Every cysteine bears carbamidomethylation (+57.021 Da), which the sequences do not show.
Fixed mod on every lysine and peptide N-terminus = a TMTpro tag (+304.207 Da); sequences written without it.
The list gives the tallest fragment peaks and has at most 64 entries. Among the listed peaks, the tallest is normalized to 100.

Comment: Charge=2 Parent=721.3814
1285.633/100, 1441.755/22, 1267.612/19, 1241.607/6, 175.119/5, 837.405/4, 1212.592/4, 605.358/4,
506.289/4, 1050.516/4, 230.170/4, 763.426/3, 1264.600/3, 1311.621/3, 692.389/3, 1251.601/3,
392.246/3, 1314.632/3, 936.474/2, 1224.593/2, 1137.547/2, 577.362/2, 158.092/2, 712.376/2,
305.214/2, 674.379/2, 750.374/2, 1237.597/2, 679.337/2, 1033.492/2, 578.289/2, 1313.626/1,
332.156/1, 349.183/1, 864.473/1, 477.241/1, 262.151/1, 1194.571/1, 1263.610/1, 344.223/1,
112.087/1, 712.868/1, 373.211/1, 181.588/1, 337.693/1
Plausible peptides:
  SNVSATTQSSR (confidence 0.99)
Theoretical neutral mass: 1440.7493 Da
Error: -0.7 ppm
Share of listed intensity explained: 34%
Protein match: Serine-protein kinase ATM (Atm, Q62388)
Protein positions: 80-90
Protein's organism: Mus musculus
Neutral mass: 1440.748 Da
Order not fixed by the main ion series: none
Identified fragments: R-17 immonium (112.087) | y1-17 (158.092) | y1 (175.119) | y2 (262.151) | intact tag (305.214) | y3-17 (332.156) | y3 (349.183) | b1 (392.246) | y4 (477.241) | b2 (506.289) | a3 (577.362) | y5 (578.289) | b3 (605.358) | b4-18 (674.379) | y6 (679.337) | b4 (692.389) | parent-18^2 (712.376) | parent-17^2 (712.868) | y7 (750.374) | b5 (763.426) | y8 (837.405) | b6 (864.473) | y9 (936.474) | y10-17 (1033.492) | y10 (1050.516) | parent (1441.755)

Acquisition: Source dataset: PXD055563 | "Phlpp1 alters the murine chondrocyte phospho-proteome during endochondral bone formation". The biological material was derived from Mus musculus. The sample: material: chondrocytes; extract: total protein (unenriched); fraction: 07. The proteins underwent trypsin digestion. Spectra from Orbitrap Fusion Lumos.